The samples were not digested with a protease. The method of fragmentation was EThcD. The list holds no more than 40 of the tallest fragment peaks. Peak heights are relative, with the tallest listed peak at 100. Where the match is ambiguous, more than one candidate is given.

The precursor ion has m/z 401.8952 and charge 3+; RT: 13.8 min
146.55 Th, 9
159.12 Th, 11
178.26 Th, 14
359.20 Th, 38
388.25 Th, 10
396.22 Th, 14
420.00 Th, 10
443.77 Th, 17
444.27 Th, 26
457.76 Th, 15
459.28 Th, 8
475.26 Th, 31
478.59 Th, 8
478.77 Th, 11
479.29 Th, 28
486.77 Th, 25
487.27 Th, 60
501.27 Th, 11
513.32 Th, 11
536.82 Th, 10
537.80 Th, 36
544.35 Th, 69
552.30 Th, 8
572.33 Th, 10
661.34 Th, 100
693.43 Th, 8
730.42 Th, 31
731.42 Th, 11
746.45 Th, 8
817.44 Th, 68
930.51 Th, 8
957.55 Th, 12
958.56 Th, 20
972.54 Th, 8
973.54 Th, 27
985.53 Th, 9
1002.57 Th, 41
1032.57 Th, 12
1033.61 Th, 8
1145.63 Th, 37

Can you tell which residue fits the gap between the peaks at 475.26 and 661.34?
The gap equals 186.08 and corresponds to tryptophan (W), which has a residue mass of 186.08.

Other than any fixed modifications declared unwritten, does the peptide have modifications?
No, none to report.

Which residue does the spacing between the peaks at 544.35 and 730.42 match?
The interval measures 186.07 and matches tryptophan (W), residue mass 186.08.

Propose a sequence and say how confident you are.
SVDRWRRTK (confidence 0.99)

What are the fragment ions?
661.34 = c5; 544.35 = z4; 817.44 = c6; 487.27 = c7++; 537.80 = c8++; 730.42 = z5; 475.26 = c4; 973.54 = c7; 443.77 = z6++; 396.22 = precursor-NH3+++; 501.27 = z7++; 388.25 = z3; 972.54 = c7-H; 746.45 = y5